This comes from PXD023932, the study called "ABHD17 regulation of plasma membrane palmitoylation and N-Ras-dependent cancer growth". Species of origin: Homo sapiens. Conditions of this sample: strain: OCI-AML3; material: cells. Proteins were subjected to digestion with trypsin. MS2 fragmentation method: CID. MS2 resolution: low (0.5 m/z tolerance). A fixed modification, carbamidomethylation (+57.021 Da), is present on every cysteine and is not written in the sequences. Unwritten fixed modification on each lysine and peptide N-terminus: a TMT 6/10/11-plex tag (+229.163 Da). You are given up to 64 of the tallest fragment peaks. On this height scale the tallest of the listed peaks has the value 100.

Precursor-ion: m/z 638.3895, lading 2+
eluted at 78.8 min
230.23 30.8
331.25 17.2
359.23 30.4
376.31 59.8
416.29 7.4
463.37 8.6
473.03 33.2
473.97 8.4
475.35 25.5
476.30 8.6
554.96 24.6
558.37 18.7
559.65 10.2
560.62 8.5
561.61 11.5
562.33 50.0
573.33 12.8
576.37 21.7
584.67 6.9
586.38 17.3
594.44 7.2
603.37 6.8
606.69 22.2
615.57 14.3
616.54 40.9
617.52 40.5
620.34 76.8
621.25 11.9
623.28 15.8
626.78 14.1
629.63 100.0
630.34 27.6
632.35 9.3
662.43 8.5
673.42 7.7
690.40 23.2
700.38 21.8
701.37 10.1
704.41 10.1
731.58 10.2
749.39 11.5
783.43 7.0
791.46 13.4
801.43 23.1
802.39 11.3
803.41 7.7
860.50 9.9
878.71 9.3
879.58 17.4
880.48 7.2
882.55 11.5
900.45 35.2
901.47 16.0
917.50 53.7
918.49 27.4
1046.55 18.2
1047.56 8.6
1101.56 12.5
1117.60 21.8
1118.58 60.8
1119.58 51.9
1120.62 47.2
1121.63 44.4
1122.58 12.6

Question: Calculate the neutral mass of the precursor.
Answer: (m/z − 1.00728) × 2 = 1274.764 Da.

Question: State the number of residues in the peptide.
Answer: Number of residues: 8.

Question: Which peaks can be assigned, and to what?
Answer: 331.25 -> a1 | 359.23 -> b1 | 376.31 -> y1 | 416.29 -> b2 | 475.35 -> y2 | 476.30 -> y2 13C | 558.37 -> y3-H2O or a4 | 576.37 -> y3 | 586.38 -> b4 | 629.63 -> precursor-H2O²⁺ | 673.42 -> y4-NH3 | 690.40 -> y4 | 700.38 -> b5 | 701.37 -> b5 13C | 783.43 -> b6-H2O | 801.43 -> b6 | 802.39 -> b6 13C | 860.50 -> y6 | 882.55 -> b7-H2O | 900.45 -> b7 | 901.47 -> b7 13C | 917.50 -> y7 | 918.49 -> y7 13C

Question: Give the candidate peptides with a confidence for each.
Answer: EGGLNTVK (high)

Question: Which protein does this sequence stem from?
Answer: Beta-1,4-galactosyltransferase 7 (B4GALT7, Q9UBV7), residues 284 to 291.

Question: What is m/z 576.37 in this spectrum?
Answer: The m/z 576.37 peak is y3, meaning the last 3 residues (TVK), charge 1+.

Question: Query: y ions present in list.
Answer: y1, y2, y3, y4, y6 and y7.